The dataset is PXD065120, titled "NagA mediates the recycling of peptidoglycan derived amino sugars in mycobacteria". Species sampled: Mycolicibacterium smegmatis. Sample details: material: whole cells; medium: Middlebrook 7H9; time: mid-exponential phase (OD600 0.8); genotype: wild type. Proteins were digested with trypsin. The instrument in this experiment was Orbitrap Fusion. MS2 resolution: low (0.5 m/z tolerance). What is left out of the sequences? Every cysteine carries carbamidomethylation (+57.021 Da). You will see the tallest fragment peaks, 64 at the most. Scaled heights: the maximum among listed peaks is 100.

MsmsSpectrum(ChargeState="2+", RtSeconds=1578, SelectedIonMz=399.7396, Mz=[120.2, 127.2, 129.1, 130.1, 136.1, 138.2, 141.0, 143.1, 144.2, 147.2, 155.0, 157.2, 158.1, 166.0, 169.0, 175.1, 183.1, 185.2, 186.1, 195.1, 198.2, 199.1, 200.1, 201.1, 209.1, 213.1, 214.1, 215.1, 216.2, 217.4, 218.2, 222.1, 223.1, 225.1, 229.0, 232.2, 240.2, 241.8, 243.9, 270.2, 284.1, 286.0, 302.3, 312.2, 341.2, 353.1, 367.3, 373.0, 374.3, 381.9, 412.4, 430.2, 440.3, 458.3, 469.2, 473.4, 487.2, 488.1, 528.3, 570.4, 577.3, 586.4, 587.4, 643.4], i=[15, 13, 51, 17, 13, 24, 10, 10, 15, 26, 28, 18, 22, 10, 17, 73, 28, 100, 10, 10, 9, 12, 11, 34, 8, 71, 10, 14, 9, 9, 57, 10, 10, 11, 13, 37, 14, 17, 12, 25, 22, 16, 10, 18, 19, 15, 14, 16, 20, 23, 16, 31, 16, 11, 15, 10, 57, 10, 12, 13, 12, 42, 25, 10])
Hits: {"VLVGPDAK": 0.99}
Modified residues: none
Elemental formula: C36H63N9O11
Calculated monoisotopic mass: 797.4647 Da
Intensity explained: 37%
Bonds covered: 5 of 7
Source protein: Putative oxidoreductase SadH (MSMEI_4926, I7FJ79)
Neutral mass: 797.465 Da
Residues whose order the peaks leave open: V1-L2, P5-D6
Ion assignments: 185.2 = a2, 213.1 = b2, 487.2 = y5, 218.2 = y2, 129.1 = y1-H2O, 586.4 = y6, 201.1 = y2-NH3, 430.2 = y4, 147.2 = y1, 312.2 = b3, 488.1 = y5 M+1, 195.1 = b2-H2O